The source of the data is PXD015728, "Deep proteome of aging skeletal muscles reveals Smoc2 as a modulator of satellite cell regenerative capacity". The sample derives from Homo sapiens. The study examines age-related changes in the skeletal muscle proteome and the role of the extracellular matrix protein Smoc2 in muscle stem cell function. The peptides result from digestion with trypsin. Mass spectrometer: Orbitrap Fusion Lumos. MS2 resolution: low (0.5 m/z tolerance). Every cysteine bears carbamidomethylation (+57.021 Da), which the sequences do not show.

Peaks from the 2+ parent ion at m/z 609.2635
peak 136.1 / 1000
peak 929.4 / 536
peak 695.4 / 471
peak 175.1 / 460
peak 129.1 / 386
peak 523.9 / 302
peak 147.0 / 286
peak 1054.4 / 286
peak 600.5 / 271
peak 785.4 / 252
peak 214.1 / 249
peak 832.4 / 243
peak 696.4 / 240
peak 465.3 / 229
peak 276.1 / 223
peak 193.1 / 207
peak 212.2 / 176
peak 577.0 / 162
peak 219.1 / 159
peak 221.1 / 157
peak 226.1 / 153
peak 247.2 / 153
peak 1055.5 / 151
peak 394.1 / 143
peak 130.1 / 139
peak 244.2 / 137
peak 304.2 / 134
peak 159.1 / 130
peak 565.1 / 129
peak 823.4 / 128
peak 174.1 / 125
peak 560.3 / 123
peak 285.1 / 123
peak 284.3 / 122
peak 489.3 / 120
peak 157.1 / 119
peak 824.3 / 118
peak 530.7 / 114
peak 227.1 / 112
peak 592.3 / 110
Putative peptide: (+43.01)-MEEPQAGDAAR (confidence 80%) or something else (confidence 20%)
Observed mass: 1216.512 Da
Interpreted peaks: [(489.3, "y5"), (560.3, "y6"), (785.4, "y8"), (304.2, "b2"), (157.1, "y1-H2O"), (147.0, "a1"), (276.1, "a2"), (175.1, "y1 or b1"), (600.5, "parent-H2O^2")]